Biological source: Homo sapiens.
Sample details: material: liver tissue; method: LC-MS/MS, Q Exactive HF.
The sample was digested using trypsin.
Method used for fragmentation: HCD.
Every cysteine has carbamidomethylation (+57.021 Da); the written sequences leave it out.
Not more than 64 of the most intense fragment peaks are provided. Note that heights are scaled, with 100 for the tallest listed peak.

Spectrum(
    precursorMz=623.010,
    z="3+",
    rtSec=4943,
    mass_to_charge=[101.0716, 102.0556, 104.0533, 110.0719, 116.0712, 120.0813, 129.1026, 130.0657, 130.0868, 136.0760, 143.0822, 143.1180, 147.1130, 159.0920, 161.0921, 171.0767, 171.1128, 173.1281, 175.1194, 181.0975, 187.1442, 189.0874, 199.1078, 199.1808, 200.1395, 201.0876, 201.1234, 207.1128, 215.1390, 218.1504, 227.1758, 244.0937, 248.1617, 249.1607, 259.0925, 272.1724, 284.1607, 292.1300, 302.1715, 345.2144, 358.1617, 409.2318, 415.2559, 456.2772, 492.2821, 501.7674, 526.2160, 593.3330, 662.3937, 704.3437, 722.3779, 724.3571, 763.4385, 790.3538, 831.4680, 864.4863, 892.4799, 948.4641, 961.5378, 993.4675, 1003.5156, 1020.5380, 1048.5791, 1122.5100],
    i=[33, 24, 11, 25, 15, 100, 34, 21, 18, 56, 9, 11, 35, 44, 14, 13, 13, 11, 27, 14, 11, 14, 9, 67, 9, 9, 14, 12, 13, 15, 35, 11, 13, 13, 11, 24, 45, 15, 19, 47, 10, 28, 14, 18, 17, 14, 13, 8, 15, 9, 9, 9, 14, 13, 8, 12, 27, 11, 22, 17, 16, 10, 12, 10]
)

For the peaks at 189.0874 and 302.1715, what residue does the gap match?
A residue mass of 113.0841, that of leucine or isoleucine (L/I), matches the observed gap of 113.0841.

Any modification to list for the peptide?
Nope.

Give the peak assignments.
147.1130 (y_1), 248.1617 (y_2), 345.2144 (y_3), 492.2821 (y_4), 662.3937 (y_6), 763.4385 (y_7), 864.4863 (y_8), 961.5378 (y_9), 1048.5791 (y_10), 189.0874 (b_2), 302.1715 (b_3), 415.2559 (b_4), 129.1026 (y_1-H2O), 130.0868 (y_1-NH3), 116.0712 (y_2-NH3^2), 831.4680 (y_15-NH3^2), 171.0767 (b_2-H2O), 284.1607 (b_3-H2O), 161.0921 (a_2), 101.0716 (immonium Q), 120.0813 (immonium F), 136.0760 (immonium Y)

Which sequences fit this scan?
- STLLLYQSPTTGLFPTK: very high

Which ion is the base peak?
The annotation at m/z 120.0813 is immonium F, which stands for the immonium ion of phenylalanine.